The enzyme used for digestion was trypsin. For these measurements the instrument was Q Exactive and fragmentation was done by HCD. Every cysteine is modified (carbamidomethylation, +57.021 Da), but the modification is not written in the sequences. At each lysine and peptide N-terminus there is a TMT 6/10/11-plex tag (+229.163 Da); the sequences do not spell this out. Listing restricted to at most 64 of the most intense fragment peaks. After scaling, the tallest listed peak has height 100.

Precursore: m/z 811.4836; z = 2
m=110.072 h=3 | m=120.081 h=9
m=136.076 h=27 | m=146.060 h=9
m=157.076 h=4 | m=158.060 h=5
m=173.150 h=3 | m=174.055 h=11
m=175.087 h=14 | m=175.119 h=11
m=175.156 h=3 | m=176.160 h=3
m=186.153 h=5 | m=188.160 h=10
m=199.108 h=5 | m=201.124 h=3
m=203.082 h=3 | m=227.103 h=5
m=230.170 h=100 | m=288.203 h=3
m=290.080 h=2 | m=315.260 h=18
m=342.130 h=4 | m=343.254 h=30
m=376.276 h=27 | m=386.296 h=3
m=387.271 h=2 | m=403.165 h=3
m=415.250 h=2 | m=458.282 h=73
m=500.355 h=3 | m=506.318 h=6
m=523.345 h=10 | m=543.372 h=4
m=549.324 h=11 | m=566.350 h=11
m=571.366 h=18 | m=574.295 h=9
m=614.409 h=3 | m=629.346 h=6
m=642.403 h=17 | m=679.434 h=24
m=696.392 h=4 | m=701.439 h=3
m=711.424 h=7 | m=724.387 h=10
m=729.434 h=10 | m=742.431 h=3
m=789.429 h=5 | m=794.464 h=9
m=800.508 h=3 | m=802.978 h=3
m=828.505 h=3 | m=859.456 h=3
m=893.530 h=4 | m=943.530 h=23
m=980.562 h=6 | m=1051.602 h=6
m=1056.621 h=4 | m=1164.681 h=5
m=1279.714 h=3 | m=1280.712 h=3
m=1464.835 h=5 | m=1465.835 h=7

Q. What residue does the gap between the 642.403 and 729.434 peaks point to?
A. The gap equals 87.031 and corresponds to serine (S), which has a residue mass of 87.032.

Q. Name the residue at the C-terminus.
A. Lysine [K].

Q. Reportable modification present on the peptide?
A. Yes, modified as follows: oxidation to kynurenine on W9.

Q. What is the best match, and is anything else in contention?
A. LDLASVDLW(kyn)K 90%

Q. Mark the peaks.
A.
376.276	y1
566.350	y2
679.434	y3
794.464	y4
893.530	y5
980.562	y6
1051.602	y7
1164.681	y8
1279.714	y9
343.254	b1
458.282	b2
571.366	b3
642.403	b4
729.434	b5
828.505	b6
943.530	b7
1056.621	b8
549.324	y2-NH3
711.424	b5-H2O
315.260	a1
543.372	a3
614.409	a4
701.439	a5
800.508	a6
230.170	cleaved tag
1280.712	y9 13C